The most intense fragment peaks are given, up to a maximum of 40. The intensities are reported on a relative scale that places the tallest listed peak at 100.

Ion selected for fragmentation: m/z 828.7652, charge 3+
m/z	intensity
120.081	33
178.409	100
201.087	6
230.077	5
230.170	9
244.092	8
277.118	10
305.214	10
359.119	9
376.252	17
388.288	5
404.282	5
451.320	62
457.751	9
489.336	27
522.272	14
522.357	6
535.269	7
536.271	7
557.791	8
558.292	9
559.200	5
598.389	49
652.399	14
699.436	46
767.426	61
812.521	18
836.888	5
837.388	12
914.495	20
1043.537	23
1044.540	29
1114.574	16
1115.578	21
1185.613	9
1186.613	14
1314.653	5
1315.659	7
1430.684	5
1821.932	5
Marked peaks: {"y1": 451.32, "y2": 598.39, "y3": 699.44, "y4": 812.52, "b1": 376.25, "b2": 489.34, "b3": 652.40, "b4": 767.43, "b5": 914.50, "b6": 1043.54, "b7": 1114.57, "b8": 1185.61, "b9": 1314.65, "int EA": 201.09, "int DN": 230.08, "int NE": 244.09, "int FE": 277.12, "int EDN": 359.12, "imm(F)": 120.08, "whole tag": 305.21, "b6+i": 1044.54, "b7+i": 1115.58, "b9+i": 1315.66}
Proposed sequence: (+304.21)-AIYDFEAAEDNELTFK(+304.21) [firm]
Mods: a TMTpro tag on the N-terminus and a TMTpro tag on K16 | Chemical formula: C101[13C]14H172N20[15N]4O36 | Calculated monoisotopic mass: 2483.2717 Da | Error: +0.8 ppm | Cleavages seen: 13 of 15 | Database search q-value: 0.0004 | Protein: Signal transducing adapter molecule 1 (STAM, Q92783) | Protein positions: 217-232 | Species: Homo sapiens

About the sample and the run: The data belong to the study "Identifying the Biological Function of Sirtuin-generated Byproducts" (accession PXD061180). The biological source of the sample is Homo sapiens. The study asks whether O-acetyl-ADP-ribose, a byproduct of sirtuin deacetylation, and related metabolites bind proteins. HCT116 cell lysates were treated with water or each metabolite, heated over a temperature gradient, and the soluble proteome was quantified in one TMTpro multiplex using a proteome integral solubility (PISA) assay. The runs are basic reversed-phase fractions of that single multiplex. The protease used was trypsin. MS/MS on Orbitrap Fusion Lumos, fragmentation by HCD.